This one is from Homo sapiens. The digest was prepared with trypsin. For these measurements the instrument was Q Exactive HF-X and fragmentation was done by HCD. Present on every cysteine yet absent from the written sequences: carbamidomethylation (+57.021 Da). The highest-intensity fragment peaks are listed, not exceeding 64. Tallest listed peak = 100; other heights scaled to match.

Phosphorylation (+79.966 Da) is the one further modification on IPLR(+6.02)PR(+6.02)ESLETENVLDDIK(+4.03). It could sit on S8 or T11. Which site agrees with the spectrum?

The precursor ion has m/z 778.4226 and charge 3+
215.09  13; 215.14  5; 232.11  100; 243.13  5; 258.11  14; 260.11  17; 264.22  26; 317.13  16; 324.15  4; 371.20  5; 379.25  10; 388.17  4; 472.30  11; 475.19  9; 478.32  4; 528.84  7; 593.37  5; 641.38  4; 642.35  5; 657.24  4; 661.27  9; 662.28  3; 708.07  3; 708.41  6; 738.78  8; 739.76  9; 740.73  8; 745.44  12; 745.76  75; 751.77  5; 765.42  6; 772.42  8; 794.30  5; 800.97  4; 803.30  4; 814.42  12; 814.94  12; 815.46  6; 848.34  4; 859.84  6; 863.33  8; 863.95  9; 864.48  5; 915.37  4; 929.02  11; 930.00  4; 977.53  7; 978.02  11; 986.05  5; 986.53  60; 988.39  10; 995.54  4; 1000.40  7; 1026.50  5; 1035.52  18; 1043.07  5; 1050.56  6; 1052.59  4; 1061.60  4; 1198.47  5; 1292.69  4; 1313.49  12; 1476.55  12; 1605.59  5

With the modification on S8 there is a fit to b10++ at 642.35, y9+ at 1050.56 and y11+ at 1292.69; with it on T11 there is not. The location is S8: IPLR(+6.02)PR(+6.02)ES(+79.97)LETENVLDDIK(+4.03).

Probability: 99%
Interpreted peaks:
| m/z | ion |
|---|---|
| 264.22 | y2+ |
| 379.25 | y3+ |
| 1050.56 | y9+ |
| 1292.69 | y11+ |
| 740.73 | y18+++ |
| 642.35 | b10++ |
| 814.42 | b13++ |
| 863.95 | b14++ |
| 978.02 | b16++ |
| 1035.52 | b17++ |
| 1061.60 | y18-H3PO4++ |
| 472.30 | b8-H3PO4++ |
| 528.84 | b9-H3PO4++ |
| 593.37 | b10-H3PO4++ |
| 708.41 | b12-H3PO4++ |
| 765.42 | b13-H3PO4++ |
| 929.02 | b16-H3PO4++ |
| 986.53 | b17-H3PO4++ |
| 1043.07 | b18-H3PO4++ |
| 745.76 | prec-H3PO4+++ |
| 772.42 | prec-H2O+++ |
| 215.14 | int. LE-CO |
| 243.13 | int. LE |